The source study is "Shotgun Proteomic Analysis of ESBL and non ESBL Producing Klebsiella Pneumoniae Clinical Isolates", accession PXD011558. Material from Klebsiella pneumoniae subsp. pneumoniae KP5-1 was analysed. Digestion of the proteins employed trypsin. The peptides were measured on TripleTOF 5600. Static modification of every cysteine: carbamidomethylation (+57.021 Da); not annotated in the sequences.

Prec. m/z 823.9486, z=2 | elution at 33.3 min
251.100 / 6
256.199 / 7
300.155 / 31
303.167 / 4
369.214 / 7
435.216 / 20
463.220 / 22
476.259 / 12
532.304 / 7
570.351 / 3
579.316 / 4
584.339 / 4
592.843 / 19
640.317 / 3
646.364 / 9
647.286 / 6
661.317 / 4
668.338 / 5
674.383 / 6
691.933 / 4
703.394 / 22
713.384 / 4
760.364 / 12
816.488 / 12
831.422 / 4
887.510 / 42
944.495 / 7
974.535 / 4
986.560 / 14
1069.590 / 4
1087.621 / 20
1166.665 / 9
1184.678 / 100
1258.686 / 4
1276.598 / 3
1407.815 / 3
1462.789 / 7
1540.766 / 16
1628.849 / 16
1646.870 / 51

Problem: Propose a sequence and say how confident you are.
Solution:
1. LADYPTVAIGGISLEK: high

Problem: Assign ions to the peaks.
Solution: y4+ 476.259, y6+ +GI 646.364, y7+ +G 703.394, y8+ +I 816.488, y9+ +A 887.510, y10+ +V 986.560, y11+ +T 1087.621, y12+ +P 1184.678, y12++ 592.843, y13++ +Y 674.383, y14+ +D 1462.789, b3+ +LAD 300.155, b4+ +Y 463.220, b6+ +PT 661.317, b7+ +V 760.364, b8+ +A 831.422, b9+ +I 944.495, b13+ 1258.686, y11-H2O+ 1069.590, y12-H2O+ 1166.665, y12-NH3++ 584.339, a4+ 435.216, precursor+ 1646.870, internal PTVA 369.214

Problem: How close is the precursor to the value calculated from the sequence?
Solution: m/z calculated: 823.9536. Resulting error: -6.1 ppm.